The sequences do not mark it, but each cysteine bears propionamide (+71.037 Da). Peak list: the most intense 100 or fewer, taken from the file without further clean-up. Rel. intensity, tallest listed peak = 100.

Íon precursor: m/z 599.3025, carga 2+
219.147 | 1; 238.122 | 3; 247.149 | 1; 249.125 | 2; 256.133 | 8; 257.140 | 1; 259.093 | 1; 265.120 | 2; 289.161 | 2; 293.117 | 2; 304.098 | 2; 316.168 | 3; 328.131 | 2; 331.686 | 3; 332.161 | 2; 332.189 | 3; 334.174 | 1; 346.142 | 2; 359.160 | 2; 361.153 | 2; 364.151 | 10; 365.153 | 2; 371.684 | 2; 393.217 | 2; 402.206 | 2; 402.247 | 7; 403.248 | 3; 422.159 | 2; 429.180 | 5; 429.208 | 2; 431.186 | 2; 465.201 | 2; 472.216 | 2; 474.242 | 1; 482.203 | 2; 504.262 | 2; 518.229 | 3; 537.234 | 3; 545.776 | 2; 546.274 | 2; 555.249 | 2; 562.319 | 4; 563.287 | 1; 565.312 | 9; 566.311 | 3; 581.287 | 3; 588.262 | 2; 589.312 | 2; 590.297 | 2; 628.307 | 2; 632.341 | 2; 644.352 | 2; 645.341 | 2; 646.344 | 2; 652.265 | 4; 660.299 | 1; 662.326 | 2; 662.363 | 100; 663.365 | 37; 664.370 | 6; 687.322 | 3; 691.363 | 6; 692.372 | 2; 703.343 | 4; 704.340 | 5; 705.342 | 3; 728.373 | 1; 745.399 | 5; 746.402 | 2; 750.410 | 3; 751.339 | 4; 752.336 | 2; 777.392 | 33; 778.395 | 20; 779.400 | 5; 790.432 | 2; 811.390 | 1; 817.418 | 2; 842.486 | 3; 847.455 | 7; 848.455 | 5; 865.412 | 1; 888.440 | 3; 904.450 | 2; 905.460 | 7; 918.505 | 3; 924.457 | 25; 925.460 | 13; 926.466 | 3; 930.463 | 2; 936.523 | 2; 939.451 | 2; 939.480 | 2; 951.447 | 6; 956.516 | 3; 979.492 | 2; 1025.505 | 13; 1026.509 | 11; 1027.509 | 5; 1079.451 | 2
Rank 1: ATTFDPYLGGR, probability 99%
Elemental formula: C54H80N14O17; Calculated mass: 1196.5826 Da; Precursor mass error: +6.6 ppm; Matched intensity: 65%; Cleavages seen: 7 of 10; From protein: Heat shock 70 kDa protein 4L (HSPA4L, O95757); Location: 224-234; Organism: Homo sapiens; Neutral mass: 1196.590 Da; Peptide ends: one end was not made by the enzyme
Fragment annotation:
m/z 249.125: internal TF
m/z 256.133: b3-H2O
m/z 289.161: y3
m/z 331.686: y6 2+
m/z 332.189: y6 2+ isotope
m/z 334.174: internal YLG
m/z 346.142: internal TFD-H2O
m/z 364.151: internal TFD
m/z 365.153: internal TFD isotope
m/z 402.247: y4
m/z 403.248: y4 isotope
m/z 465.201: internal TTFD
m/z 518.229: b5-H2O
m/z 565.312: y5
m/z 566.311: y5 isotope
m/z 590.297: parent-H2O 2+
m/z 645.341: y6-NH3
m/z 662.363: y6
m/z 663.365: y6 isotope
m/z 664.370: y6 2nd isotope
m/z 777.392: y7
m/z 778.395: y7 isotope
m/z 779.400: y7 2nd isotope
m/z 924.457: y8
m/z 925.460: y8 isotope
m/z 926.466: y8 2nd isotope
m/z 1025.505: y9
m/z 1026.509: y9 isotope
m/z 1027.509: y9 2nd isotope

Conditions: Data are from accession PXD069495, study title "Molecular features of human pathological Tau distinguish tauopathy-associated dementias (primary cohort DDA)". Species sampled: Homo sapiens. Conditions of this sample: material: cerebral cortex; clinical group: Alzheimer disease; extract: sarkosyl-insoluble fraction. Protease used: trypsin. The mass spectrometer was timsTOF Pro.